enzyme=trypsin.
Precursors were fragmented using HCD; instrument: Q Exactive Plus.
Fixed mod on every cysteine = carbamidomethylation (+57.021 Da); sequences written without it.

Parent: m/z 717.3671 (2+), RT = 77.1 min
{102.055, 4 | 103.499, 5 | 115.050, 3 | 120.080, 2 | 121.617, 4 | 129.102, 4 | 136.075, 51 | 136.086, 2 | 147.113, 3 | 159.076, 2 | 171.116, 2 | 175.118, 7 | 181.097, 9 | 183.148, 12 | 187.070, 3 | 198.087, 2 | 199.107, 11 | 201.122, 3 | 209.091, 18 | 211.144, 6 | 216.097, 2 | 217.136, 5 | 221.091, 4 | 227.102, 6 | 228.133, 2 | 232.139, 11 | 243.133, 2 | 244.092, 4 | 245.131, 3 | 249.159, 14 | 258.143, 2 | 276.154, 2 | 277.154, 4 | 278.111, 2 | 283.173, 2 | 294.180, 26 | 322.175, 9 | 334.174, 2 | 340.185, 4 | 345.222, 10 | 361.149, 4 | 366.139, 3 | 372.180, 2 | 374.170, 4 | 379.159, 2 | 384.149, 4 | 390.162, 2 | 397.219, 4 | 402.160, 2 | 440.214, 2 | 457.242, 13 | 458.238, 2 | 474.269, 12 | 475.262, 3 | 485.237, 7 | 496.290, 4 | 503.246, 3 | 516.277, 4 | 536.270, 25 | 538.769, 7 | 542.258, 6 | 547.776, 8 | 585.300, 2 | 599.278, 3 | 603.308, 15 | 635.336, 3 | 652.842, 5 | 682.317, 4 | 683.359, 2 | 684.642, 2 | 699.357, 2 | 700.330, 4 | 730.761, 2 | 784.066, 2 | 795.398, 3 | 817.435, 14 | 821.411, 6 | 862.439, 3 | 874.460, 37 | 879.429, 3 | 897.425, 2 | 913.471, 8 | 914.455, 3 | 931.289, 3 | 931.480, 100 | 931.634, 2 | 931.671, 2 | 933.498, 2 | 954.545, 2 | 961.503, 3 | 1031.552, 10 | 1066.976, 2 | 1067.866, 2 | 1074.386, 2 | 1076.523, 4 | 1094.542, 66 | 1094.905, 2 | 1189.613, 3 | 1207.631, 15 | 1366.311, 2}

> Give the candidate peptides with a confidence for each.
{"EPIYGGTLEELGR": 0.99}

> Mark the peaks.
175.118 → y1 +R
232.139 → y2 +G
345.222 → y3 +L
474.269 → y4 +E
603.308 → y5 +E
817.435 → y7 +TL
874.460 → y8 +G
931.480 → y9 +G
1094.542 → y10 +Y
547.776 → y10²⁺
1207.631 → y11 +I
652.842 → y12²⁺ +P
227.102 → b2 +EP
340.185 → b3 +I
503.246 → b4 +Y
457.242 → y4-NH3
585.300 → y5-H2O
699.357 → y6-NH3
913.471 → y9-H2O
914.455 → y9-NH3
1076.523 → y10-H2O
538.769 → y10-H2O²⁺
1189.613 → y11-H2O
209.091 → b2-H2O
322.175 → b3-H2O
485.237 → b4-H2O
542.258 → b5-H2O
599.278 → b6-H2O
700.330 → b7-H2O
102.055 → a1
199.107 → a2
159.076 → internal-GT
183.148 → internal-PI-CO
198.087 → internal-GGT-H2O
211.144 → internal-PI
216.097 → internal-GGT
221.091 → internal-YG
243.133 → internal-LE
249.159 → internal-IY-CO
277.154 → internal-IY
278.111 → internal-YGG
334.174 → internal-IYG
379.159 → internal-YGGT
136.075 → immonium Y
Another precursor seems to contribute: GGEGTPIWVPYEK (2+), giving b2 115.050, y1 147.113, b3 244.092, y2 276.154, b5 402.160, y4 536.270, y5 635.336, y6 821.411, y8 1031.552